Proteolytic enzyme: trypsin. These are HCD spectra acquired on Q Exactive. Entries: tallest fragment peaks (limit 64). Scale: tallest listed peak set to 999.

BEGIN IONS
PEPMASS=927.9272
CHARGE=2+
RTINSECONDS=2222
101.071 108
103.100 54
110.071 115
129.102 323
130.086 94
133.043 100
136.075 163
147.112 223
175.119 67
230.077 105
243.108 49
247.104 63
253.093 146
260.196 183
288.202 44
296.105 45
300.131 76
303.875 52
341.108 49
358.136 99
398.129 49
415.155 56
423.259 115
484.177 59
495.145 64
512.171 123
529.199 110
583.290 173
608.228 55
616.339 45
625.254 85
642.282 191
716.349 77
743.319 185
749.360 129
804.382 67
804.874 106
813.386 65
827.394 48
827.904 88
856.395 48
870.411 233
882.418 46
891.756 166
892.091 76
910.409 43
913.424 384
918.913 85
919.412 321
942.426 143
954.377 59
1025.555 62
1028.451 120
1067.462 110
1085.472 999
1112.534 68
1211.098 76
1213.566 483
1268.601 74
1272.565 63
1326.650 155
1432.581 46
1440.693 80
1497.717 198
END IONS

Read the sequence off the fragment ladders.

For precursor m/z 927.9272 and charge 2+: neutral mass 1853.840 Da.

Series: y; read from: C-terminus; start: water plus a proton (19.018):
y1 147.112: +128.094 = K
y2 260.196: +113.084 = L/I
y3 423.259: +163.063 = Y
y4 583.290: +160.031 = C(+57.02)
y5 743.319: +160.029 = C(+57.02)
y6 856.395: +113.076 = L/I
y7 913.424: +57.029 = G
y8 1028.451: +115.027 = D
y9 1085.472: +57.021 = G
y10 1213.566: +128.094 = K
y11 1326.650: +113.084 = L/I
y12 1440.693: +114.043 = N
y13 1497.717: +57.024 = G
Difference between MH+ and the last y ion: 357.13 = an unread stretch

For the b series, read from the N-terminus and start from a proton (1.007):
b2 230.077: +229.070 = a gap that may be D + N (this step gives no order)
b3 358.136: +128.059 = Q
b4 415.155: +57.019 = G
b5 529.199: +114.044 = N
b6 642.282: +113.083 = L/I
b8 827.394: +185.112 = a gap that may be G + K (this step gives no order)
b9 942.426: +115.032 = D
b11 1112.534: +170.108 = a gap that may be A + V, or G + L/I (this step gives no order)
b12 1272.565: +160.031 = C(+57.02)
b13 1432.581: +160.016 = C(+57.02)
Difference between MH+ less water and the last b ion: 404.26 = an unread stretch

Combined: [gap 229.070]QGNLKGDGLC[Carbamidomethyl]C[Carbamidomethyl]YLK. These steps give only the mass of each gap. Mass does not tell L from I, so L stands for either.

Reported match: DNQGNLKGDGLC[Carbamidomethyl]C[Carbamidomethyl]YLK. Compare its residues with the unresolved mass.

DN accounts for the 229.070 gap (calc. 229.070).
Total: 1853.840 Da calculated, 1853.840 Da from the precursor.

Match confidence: high
Marked peaks:
ion	m/z
y(1) +K	147.112
y(2) +L	260.196
y(3) +Y	423.259
y(4) +C[Carbamidomethyl]	583.290
y(5) +C[Carbamidomethyl]	743.319
y(6) +L	856.395
y(7) +G	913.424
y(8) +D	1028.451
y(9) +G	1085.472
y(10) +K	1213.566
y(11) +L	1326.650
y(12) +N	1440.693
y(13) +G	1497.717
y(13)^2	749.360
y(14)^2 +Q	813.386
y(15)^2 +N	870.411
b(2) +DN	230.077
b(3) +Q	358.136
b(4) +G	415.155
b(5) +N	529.199
b(6) +L	642.282
b(8) +KG	827.394
b(9) +D	942.426
b(11) +GL	1112.534
b(12) +C[Carbamidomethyl]	1272.565
b(13) +C[Carbamidomethyl]	1432.581
y(1)-18	129.102
y(1)-17	130.086
y(9)-18	1067.462
y(14)-18^2	804.382
y(14)-17^2	804.874
b(3)-17	341.108
b(4)-17	398.129
b(5)-17	512.171
b(6)-17	625.254
parent-18^2	918.913
parent-17^2	919.412
int(NQ)	243.108
int(NQG)	300.131
Imm-Q	101.071
Imm-C(cam)	133.043
Imm-Y	136.075